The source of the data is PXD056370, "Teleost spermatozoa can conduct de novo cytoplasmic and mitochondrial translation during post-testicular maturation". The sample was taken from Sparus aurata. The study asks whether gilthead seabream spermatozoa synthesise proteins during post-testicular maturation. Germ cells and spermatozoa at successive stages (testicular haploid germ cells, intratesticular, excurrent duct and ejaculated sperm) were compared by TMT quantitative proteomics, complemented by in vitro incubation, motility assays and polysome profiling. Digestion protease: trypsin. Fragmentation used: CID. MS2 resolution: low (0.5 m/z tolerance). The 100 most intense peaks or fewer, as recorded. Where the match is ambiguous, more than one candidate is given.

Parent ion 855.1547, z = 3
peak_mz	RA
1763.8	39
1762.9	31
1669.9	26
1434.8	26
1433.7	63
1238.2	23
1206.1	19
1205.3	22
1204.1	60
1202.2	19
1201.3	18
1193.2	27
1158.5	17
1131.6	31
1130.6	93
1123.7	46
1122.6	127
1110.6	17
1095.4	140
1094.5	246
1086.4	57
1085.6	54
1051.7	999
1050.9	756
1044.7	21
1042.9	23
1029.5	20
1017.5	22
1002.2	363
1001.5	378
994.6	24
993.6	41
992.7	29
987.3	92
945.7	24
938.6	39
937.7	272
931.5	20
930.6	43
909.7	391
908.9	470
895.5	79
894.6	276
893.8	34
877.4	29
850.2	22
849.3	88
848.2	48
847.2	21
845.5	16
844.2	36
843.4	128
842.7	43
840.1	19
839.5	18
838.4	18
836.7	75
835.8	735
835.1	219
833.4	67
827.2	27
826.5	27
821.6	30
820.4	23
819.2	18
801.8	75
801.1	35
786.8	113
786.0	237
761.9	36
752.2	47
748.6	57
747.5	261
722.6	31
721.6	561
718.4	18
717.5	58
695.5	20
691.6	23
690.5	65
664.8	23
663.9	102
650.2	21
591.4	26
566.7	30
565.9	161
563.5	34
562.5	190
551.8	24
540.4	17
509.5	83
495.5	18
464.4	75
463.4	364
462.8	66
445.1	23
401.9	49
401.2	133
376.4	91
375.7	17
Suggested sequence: (tmt)-K(tmt)VDSELPVDEVFGQVSK(tmt)
Confidence in the match: 99%
PTMs: a TMT 6/10/11-plex tag on the N-terminus, a TMT 6/10/11-plex tag on K1 and a TMT 6/10/11-plex tag on K17
Monoisotopic mass: 2562.4514 Da
Mass error: -3.5 ppm
Matched intensity: 61%
Backbone bonds with an ion: 12 of 16
Protein's organism: Sparus aurata
Precursor neutral mass: 2562.442 Da
Stretches of unproven order: K1-D3, S4-E5, P7-V8
Peak assignments: y1 (376.4), y2 (463.4), y3 (562.5), y4 (690.5), y5 (747.5), y6 (894.6), y7 (993.6), y8 (1122.6), y11 (1433.7), y11++ (717.5), y14 (1762.9), b3++ (401.2), b5 (1017.5), b5++ (509.5), b6 (1130.6), b6++ (565.9), b8++ (663.9), b9++ (721.6), b10++ (786.0), b11 (1669.9), b11++ (835.8), b12++ (908.9), b13++ (937.7), b14++ (1001.5), b15++ (1050.9), b16++ (1094.5), precursor-H2O+++ (849.3), y2 13C (464.4), y3 13C (563.5), y4 13C (691.6), y5 13C (748.6), y6 13C (895.5), y7 13C (994.6), y8 13C (1123.7), b6 13C (1131.6), y11 13C (1434.8), y14 13C (1763.8)